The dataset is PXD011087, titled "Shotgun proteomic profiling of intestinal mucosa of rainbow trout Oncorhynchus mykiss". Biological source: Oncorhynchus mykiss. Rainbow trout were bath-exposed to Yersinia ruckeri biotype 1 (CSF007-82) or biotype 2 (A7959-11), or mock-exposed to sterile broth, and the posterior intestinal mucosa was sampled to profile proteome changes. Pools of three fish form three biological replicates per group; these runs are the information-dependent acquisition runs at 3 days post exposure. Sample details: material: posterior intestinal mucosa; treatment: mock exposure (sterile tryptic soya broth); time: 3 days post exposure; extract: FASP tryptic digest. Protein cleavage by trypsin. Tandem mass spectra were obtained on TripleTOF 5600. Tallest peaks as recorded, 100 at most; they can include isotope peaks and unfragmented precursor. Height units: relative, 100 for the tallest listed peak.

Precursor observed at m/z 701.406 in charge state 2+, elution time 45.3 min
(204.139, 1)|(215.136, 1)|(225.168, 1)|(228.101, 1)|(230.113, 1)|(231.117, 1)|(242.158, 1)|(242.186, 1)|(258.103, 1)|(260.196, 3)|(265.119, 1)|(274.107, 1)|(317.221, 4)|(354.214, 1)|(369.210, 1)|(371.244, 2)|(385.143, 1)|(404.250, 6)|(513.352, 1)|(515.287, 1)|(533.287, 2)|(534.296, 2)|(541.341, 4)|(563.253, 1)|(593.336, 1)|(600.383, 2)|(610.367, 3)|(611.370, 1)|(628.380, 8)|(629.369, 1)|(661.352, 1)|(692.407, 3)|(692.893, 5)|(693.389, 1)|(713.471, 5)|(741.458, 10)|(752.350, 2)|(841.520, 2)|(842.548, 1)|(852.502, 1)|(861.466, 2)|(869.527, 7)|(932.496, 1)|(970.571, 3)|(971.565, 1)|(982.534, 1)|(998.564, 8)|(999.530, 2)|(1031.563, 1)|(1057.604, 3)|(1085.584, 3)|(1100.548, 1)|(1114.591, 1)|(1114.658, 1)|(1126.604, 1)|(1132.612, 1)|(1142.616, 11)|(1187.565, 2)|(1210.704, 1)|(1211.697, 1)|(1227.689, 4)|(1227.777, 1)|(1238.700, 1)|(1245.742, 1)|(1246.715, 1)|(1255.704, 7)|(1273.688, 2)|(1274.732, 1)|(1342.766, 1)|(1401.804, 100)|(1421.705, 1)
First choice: RLTVASLQESGLK (prob. 0.99)
Mods: none; Chemical formula: C60H108N18O20; Calculated monoisotopic mass: 1400.7987 Da; Matched intensity: 88%; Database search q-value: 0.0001
Assignments:
  242.186 y2-H2O+
  260.196 y2+
  317.221 y3+
  354.214 b3-NH3+
  371.244 b3+
  404.250 y4+
  513.352 a5+
  515.287 y5-H2O+
  533.287 y5+
  541.341 b5+
  600.383 a6+
  610.367 b6-H2O+
  611.370 b6-H2O+ iso1
  628.380 b6+
  661.352 y6+
  692.407 precursor-H2O++
  692.893 precursor-NH3++
  693.389 precursor-NH3++ iso1
  713.471 a7+
  741.458 b7+
  841.520 a8+
  852.502 b8-NH3+
  861.466 y8+
  869.527 b8+
  932.496 y9+
  970.571 a9+
  998.564 b9+
  1031.563 y10+
  1057.604 a10+
  1085.584 b10+
  1114.591 y11-H2O+
  1132.612 y11+
  1142.616 b11+
  1227.689 y12-H2O+
  1255.704 b12+
  1401.804 precursor+